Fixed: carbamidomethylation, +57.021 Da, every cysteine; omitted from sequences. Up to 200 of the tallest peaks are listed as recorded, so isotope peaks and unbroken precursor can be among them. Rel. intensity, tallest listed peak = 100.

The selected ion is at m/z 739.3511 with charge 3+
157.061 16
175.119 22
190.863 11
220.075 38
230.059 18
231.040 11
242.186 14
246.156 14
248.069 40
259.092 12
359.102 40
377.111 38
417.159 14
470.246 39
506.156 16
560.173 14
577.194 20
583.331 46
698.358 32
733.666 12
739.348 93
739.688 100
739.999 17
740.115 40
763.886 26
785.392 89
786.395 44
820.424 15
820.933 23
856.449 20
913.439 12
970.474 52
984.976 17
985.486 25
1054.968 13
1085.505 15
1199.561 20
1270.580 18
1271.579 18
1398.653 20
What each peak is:
ion	m/z
y1	175.119
y2	246.156
y4	470.246
y5	583.331
y6	698.358
y7	785.392
y8	913.439
y9	970.474
y10	1085.505
y12	1270.580
y13	1398.653
y14++	763.886
y15++	820.424
y18++	984.976
b2	248.069
b3	377.111
b4	506.156
b5	577.194
b2-H2O	230.059
b3-H2O	359.102
a2	220.075
precursor-NH3+++	733.666
precursor+++	739.348
internal-LK	242.186
internal-EE	259.092
internal-SEEA	417.159
precursor+++ M+1	739.688
y7 M+1	786.395
y15++ M+1	820.933
y18++ M+1	985.486
y12 M+1	1271.579
Putative peptide: CSEEALKKANDGQSDLSHAR (99%)
Mods: only the fixed ones | Calculated mass: 2215.0288 Da | Share of listed intensity explained: 86% | Bond coverage: 16 of 19 | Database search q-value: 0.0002 | Measured neutral mass: 2215.031 Da

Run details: Organisms in this study: Leishmania tarentolae and Trypanosoma cruzi cruzi. The peptides come from proteins digested with trypsin. Acquisition instrument: Q Exactive.